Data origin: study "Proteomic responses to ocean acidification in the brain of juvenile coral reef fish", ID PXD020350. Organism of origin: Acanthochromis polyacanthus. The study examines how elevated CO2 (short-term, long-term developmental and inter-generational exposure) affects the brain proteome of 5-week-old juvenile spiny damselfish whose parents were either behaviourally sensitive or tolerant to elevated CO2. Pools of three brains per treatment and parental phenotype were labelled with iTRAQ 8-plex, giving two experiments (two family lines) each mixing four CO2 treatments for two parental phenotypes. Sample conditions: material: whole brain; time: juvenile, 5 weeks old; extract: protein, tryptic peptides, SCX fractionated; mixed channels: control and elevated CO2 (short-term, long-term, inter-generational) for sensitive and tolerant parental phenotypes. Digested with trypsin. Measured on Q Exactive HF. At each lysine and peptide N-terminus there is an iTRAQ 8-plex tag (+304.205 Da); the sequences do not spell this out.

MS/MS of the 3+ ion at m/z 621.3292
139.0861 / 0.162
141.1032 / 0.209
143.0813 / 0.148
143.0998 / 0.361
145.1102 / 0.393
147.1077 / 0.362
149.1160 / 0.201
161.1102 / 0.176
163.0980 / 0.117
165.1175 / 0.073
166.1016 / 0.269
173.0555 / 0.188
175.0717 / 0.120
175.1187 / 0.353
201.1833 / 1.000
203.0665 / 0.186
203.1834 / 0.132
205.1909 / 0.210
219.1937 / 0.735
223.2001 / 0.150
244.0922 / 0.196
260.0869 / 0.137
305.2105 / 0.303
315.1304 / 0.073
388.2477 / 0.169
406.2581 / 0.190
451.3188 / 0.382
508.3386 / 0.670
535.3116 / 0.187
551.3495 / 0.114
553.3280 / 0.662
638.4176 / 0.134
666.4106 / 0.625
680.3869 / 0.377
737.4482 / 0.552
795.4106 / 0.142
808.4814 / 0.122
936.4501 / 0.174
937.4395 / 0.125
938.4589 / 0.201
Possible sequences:
* TFLAAGDSDGDGK (99%)
Molecular formula: C66[13C]14H128N20[15N]2O28
Theoretical neutral mass: 1860.9679 Da
Precursor mass error: -1.1 ppm
Share of listed intensity explained: 43%
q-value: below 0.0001
Source protein: Parvalbumin (A0A3Q1H5W7)
Residues: 85-97
Precursor neutral mass: 1860.966 Da
Marked peaks:
  244.0922 internal-AGD
  260.0869 internal-GDS
  305.2105 cleaved tag
  315.1304 internal-AAGD
  406.2581 b1
  451.3188 y1
  508.3386 y2
  535.3116 b2-H2O
  553.3280 b2
  638.4176 a3
  666.4106 b3
  680.3869 y4
  737.4482 b4
  795.4106 y5
  808.4814 b5